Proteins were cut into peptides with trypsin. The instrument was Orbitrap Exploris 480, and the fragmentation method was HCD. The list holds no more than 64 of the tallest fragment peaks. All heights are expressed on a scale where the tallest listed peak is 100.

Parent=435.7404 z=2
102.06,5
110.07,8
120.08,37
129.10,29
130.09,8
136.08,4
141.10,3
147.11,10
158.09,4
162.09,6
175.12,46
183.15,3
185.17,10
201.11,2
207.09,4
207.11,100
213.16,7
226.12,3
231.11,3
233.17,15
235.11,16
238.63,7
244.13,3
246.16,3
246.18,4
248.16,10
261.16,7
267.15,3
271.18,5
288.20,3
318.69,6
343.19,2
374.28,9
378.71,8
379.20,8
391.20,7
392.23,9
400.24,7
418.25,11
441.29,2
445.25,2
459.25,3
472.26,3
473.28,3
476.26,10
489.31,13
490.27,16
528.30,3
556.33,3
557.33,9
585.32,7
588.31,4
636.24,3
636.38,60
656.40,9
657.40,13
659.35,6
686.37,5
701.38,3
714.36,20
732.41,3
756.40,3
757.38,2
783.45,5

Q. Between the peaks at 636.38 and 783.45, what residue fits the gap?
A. The separation is 147.07, consistent with phenylalanine (F) at residue mass 147.07.

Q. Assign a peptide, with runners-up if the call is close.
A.
1. SFFDKVK (99%)

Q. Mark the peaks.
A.
120.08,F immonium
129.10,y1-H2O
130.09,y1-NH3
147.11,y1
207.11,a2
235.11,b2
244.13,internal DK
246.18,y2
318.69,y5++
374.28,y3
391.20,internal FDK
392.23,y6++
489.31,y4
636.38,y5
783.45,y6

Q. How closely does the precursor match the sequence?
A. Using the theoretical m/z of 435.7396, one obtains an error of +1.8 ppm.

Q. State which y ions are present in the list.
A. y1, y2, y3, y4, y5 and y6.

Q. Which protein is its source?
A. Chaperone protein DnaJ (dnaJ, A0A8S0X2P3), residues 361 to 367.